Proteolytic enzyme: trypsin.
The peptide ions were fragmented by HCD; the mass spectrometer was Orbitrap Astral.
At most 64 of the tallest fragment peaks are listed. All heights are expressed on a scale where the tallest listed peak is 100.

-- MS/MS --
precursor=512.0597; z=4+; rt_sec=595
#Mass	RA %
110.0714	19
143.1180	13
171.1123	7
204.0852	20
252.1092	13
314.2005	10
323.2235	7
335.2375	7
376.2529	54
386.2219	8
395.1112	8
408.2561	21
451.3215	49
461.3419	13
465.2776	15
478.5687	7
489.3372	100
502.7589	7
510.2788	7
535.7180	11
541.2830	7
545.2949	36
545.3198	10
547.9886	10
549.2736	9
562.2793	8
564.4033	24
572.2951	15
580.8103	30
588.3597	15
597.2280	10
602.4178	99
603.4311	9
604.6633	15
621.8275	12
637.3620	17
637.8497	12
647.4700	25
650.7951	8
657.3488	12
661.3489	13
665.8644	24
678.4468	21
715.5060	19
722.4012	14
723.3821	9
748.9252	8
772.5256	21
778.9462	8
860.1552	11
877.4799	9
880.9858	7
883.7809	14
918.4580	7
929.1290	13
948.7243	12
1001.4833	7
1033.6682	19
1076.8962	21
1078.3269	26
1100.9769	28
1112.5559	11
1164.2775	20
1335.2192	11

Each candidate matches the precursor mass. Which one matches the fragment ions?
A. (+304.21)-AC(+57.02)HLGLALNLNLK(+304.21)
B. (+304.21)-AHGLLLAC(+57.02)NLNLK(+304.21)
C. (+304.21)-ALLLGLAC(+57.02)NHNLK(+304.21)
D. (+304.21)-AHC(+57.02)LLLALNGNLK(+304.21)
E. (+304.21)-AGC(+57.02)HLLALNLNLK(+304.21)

Choose C, (+304.21)-ALLLGLAC(+57.02)NHNLK(+304.21).

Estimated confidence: near certain, 99%
Labelled peaks: 110.0714: immonium H; 143.1180: internal LG-CO; 171.1123: internal LG; 252.1092: internal NH; 376.2529: b1; 408.2561: y4^2; 451.3215: y1; 461.3419: a2; 465.2776: y5^2; 489.3372: b2; 545.2949: y6^2; 564.4033: y2; 572.2951: y7-NH3^2; 580.8103: y7^2; 602.4178: b3; 637.3620: y8^2; 657.3488: y9-NH3^2; 665.8644: y9^2; 678.4468: y3; 715.5060: b4; 722.4012: y10^2; 772.5256: b5; 778.9462: y11^2